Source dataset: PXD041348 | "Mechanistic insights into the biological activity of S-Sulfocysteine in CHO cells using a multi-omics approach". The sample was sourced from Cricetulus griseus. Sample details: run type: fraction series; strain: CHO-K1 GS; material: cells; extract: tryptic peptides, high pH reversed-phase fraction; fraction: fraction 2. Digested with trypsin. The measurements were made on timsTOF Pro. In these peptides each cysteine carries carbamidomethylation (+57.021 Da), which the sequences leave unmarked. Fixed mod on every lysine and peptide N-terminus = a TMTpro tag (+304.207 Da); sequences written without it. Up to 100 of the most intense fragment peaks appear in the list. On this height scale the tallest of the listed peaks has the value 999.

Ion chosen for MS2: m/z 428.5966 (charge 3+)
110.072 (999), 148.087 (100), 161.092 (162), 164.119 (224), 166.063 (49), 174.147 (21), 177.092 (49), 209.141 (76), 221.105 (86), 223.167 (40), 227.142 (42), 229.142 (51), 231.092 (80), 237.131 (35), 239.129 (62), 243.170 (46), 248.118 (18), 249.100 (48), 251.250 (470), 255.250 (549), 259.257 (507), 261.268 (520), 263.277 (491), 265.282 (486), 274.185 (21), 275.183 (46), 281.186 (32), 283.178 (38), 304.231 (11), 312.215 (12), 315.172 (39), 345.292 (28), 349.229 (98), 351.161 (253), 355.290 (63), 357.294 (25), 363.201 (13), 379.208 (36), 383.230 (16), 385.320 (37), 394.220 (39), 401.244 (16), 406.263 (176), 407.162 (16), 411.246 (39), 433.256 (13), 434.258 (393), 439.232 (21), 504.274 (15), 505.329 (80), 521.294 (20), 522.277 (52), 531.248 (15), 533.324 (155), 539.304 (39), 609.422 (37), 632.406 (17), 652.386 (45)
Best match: EVVLQHVR
Est. probability: 0.99
Lower-ranked matches: none
Modifications: only the fixed ones
Chemical formula: C51[13C]7H99N15[15N]2O15
Calculated mass: 1282.7682 Da
Share of listed intensity explained: 29%
Bond coverage: 6 of 7
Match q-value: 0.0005
Assigned peaks:
mz,ion
110.072,imm H
434.258,b1+
406.263,a1+
533.324,b2+
505.329,a2+
522.277,y4-NH3+
652.386,y5+
411.246,y3+
539.304,y4+
394.220,y3-NH3+
379.208,internal LQH
274.185,y2+
521.294,y4-H2O+